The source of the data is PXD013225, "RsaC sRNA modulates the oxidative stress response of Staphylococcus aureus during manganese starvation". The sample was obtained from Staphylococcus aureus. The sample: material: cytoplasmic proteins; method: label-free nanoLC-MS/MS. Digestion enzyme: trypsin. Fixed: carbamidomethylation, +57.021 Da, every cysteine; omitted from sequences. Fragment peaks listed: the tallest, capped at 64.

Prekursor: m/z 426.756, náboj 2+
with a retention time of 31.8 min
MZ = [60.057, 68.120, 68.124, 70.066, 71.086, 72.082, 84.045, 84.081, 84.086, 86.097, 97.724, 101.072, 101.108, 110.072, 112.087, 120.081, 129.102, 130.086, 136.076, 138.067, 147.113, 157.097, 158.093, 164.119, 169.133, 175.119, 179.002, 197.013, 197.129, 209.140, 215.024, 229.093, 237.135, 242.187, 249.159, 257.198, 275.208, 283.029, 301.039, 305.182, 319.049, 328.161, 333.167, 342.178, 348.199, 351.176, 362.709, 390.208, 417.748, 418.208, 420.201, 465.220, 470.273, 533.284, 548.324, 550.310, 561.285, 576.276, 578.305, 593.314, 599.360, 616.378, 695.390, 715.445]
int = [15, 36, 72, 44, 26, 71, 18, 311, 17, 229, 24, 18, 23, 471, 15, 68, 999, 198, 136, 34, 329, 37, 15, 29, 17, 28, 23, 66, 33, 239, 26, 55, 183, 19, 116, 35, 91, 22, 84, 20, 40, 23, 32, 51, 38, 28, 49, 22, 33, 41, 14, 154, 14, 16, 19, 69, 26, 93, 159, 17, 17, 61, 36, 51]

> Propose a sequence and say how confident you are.
HVNNIKK [confident, 99%]

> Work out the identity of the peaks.
147.113  y1
275.208  y2
616.378  y5
715.445  y6
237.135  b2
351.176  b3
465.220  b4
578.305  b5
129.102  y1-H2O
130.086  y1-NH3
257.198  y2-H2O
333.167  b3-H2O
209.140  a2
550.310  a5
417.748  p-H2O²⁺
229.093  NN internal
242.187  IK internal
328.161  VNN internal
342.178  NNI internal
470.273  NNIK internal
72.082  imm(V)
84.081  imm(K-NH3)
86.097  imm(L/I)
101.108  imm(K)
110.072  imm(H)

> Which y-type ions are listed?
y1, y2, y5 and y6.

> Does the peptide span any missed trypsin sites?
1 skipped, after K6.

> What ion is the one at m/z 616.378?
That peak, m/z 616.378, is y5: the last 5 residues (NNIKK), charge 1+.